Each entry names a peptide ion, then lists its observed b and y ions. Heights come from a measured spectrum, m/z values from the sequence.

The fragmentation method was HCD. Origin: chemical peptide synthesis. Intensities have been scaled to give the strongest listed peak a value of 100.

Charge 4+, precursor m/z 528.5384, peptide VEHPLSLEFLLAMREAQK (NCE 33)
147.11	29	y_1
229.12	10	b_2
275.17	10	y_2
288.66	2	b_5^2
332.18	6	b_6^2
346.21	6	y_3
366.18	57	b_3
381.70	6	y_6^2
417.22	48	y_7^2
463.23	2	b_4
473.76	100	y_8^2
475.25	2	y_4
530.30	75	y_9^2
576.31	21	b_5
603.84	90	y_10^2
631.35	10	y_5
663.35	52	b_6
668.36	46	y_11^2
724.90	6	y_12^2
762.39	23	y_6
768.42	9	y_13^2
776.43	22	b_7
833.43	53	y_7
873.48	9	y_15^2
905.47	32	b_8
946.51	43	y_8
1052.54	9	b_9
1059.60	10	y_9

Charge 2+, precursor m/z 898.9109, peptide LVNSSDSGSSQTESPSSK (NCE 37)
147.11	7	y_1
213.16	40	b_2
234.14	19	y_2
321.18	16	y_3
327.20	18	b_3
418.23	100	y_4
505.26	57	y_5
616.29	7	b_6
634.30	16	y_6
735.35	29	y_7
863.41	7	y_8
950.44	19	y_9
1037.47	10	y_10
1094.50	14	y_11
1181.53	20	y_12
1296.56	9	y_13
1383.59	11	y_14
1470.62	5	y_15
1584.66	6	y_16

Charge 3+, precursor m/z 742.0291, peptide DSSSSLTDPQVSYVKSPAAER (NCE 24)
175.12	1	y_1
203.07	9	b_2
290.10	4	b_3
377.13	3	b_4
379.71	1	y_7^2
464.16	3	b_5
510.78	1	y_9^2
543.29	3	y_5
554.29	3	y_10^2
577.25	4	b_6
603.83	2	y_11^2
630.32	6	y_6
667.86	1	y_12^2
678.29	3	b_7
716.38	67	y_13^2
758.42	3	y_7
773.90	31	y_14^2
793.32	2	b_8
824.42	100	y_15^2
857.48	2	y_8
880.96	40	y_16^2
924.48	42	y_17^2
967.99	23	y_18^2
1011.51	10	y_19^2
1020.55	1	y_9
1107.58	4	y_10
1117.50	1	b_11
1206.65	1	y_11
1334.71	1	y_12
1431.76	1	y_13
1546.79	1	y_14

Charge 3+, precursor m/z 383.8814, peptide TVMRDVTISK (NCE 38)
147.11	100	y_1
201.12	27	b_2
234.14	76	y_2
302.15	6	b_5^2
347.23	6	y_3
475.26	9	y_8^2
603.29	58	b_5
702.36	26	b_6

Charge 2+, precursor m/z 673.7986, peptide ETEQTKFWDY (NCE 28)
182.08	100	y_1
231.10	23	b_2
297.11	100	y_2
360.14	5	b_3
483.19	13	y_3
488.20	5	b_4
494.23	5	y_7^2
558.75	2	y_8^2
583.26	8	b_9^2
589.25	8	b_5
630.26	7	y_4
717.34	5	b_6
758.35	38	y_5
859.40	61	y_6
864.41	25	b_7
987.46	26	y_7
1050.49	26	b_8
1116.50	30	y_8
1165.52	31	b_9
1217.55	2	y_9

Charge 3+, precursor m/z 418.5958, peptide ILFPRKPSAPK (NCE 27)
147.11	2	y_1
227.18	12	b_2
244.17	13	y_2
250.15	1	y_5^2
314.19	1	y_6^2
314.20	1	b_5^2
315.20	1	y_3
374.24	1	b_3
392.25	1	y_7^2
402.23	1	y_4
440.77	29	y_8^2
499.29	2	y_5
514.31	100	y_9^2
554.34	1	b_10^2
570.85	65	y_10^2
627.38	1	y_6
627.40	1	b_5
755.49	1	b_6
783.48	1	y_7
880.54	2	y_8

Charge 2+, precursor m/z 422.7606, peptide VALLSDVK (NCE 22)
147.11	2	y_1
171.11	46	b_2
246.18	14	y_2
284.20	13	b_3
337.71	12	y_6^2
361.21	1	y_3
373.23	2	y_7^2
397.28	3	b_4
448.24	20	y_4
484.31	1	b_5
561.32	37	y_5
599.34	3	b_6
674.41	100	y_6
698.41	1	b_7
745.45	43	y_7